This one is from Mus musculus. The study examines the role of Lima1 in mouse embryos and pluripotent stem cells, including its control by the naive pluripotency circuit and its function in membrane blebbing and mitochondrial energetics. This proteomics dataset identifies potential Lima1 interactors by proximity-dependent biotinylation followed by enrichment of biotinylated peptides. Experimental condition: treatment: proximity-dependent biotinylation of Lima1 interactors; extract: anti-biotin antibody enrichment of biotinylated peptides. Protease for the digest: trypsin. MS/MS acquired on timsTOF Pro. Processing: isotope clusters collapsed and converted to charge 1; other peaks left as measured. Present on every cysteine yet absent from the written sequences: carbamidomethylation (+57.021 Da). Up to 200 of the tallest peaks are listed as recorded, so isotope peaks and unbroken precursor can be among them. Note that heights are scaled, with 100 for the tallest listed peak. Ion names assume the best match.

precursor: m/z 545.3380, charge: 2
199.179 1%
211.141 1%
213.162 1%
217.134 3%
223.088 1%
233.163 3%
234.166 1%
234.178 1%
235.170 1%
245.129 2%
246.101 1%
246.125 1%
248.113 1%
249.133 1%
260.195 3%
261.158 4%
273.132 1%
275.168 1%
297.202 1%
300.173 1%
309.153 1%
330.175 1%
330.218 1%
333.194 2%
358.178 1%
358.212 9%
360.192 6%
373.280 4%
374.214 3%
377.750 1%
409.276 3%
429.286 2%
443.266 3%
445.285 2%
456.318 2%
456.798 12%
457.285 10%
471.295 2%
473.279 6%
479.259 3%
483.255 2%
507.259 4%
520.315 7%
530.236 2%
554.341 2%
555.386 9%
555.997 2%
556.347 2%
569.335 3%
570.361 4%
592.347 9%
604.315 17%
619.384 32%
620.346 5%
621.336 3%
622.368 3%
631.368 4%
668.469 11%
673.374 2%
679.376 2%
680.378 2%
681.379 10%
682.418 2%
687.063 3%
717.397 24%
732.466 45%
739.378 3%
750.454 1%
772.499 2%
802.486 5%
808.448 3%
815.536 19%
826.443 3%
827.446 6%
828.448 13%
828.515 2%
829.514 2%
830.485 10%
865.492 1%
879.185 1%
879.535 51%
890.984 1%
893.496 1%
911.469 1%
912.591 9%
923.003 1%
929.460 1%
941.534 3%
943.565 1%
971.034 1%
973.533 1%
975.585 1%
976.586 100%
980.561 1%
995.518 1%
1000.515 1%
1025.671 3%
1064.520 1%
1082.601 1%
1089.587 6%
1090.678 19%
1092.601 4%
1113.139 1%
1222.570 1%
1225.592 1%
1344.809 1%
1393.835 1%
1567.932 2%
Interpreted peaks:
ion	m/z
y2 +IK	260.195
y3 +I	373.280
y4 +M(+15.99)	520.315
y5 +V	619.384
y6 +L	732.466
y7 +F	879.535
y8 +P	976.586
b2 +LP	211.141
b3 +F	358.212
b4 +L	471.295
b5 +V	570.361
b6 +M(+15.99)	717.397
b7 +I	830.485
b8 +I	943.565
y4-CH4SO	456.318
y5-CH4SO	555.386
y6-CH4SO	668.469
y7-CH4SO	815.536
y8-CH4SO	912.591
a3	330.218
a7	802.486
int(PF-CO)	217.134
int(FL-CO)	233.163
int(PF)	245.129
int(FL)	261.158
int(LVM(+15.99))	360.192
int(LVM(+15.99)I)	473.279
int(FLVM(+15.99))	507.259
int(PFLVM(+15.99))	604.315
int(FL-CO) iso1	234.166
Interpretation: LPFLVM(+15.99)IIK (99%)
PTMs: oxidation on M6
Formula: C54H92N10O11S
Calculated monoisotopic mass: 1088.6668 Da
Precursor mass error: -4.9 ppm
Matched intensity: 67%
Backbone bonds with an ion: 8 of 8
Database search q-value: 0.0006
Protein match: Cilia- and flagella-associated protein 20 (Cfap20, Q8BTU1)
Protein positions: 73-81
Taxon: Mus musculus
Neutral mass: 1088.661 Da
Stretches of unproven order: none